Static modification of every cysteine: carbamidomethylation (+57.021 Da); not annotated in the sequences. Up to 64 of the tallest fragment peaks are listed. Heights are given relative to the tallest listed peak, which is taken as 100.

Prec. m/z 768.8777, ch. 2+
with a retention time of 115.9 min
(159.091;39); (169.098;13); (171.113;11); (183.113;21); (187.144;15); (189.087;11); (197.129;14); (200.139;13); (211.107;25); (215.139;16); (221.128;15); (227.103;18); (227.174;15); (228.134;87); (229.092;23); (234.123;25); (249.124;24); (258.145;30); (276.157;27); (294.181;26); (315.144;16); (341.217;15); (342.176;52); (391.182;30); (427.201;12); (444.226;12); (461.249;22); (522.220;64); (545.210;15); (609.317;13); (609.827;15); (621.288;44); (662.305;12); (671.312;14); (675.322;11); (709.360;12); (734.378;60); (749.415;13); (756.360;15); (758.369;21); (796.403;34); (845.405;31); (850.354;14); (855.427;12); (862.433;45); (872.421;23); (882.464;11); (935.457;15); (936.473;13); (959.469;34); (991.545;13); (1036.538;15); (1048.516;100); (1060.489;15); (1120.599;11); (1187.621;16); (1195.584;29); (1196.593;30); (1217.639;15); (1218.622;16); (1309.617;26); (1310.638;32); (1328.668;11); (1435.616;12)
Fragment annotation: y2 +EK 276.157 | y3 +D 391.182 | y4 +M 522.220 | y5 +V 621.288 | y6 +L 734.378 | y7 +Q 862.433 | y8 +W 1048.516 | y9 +F 1195.584 | y10 +N 1309.617 | b2 +LN 228.134 | b3 +N 342.176 | b5 +FW 675.322 | y2-H2O 258.145 | y7-NH3 845.405 | b2-NH3 211.107 | a2 200.139 | internal NN 229.092 | internal WQ 315.144 | internal QLV 341.217 | imm. W 159.091 | y9 iso1 1196.593
Sequence: LNNFWQLVMDEK
Estimated probability: 0.99
PTMs: none
Elemental formula: C70H105N17O20S
Matched intensity: 53%

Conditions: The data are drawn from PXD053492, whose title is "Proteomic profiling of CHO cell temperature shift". The specimen is from Cricetulus griseus. Digestion was done with trypsin. The mass spectrometer used was Orbitrap Eclipse, with HCD as the fragmentation method.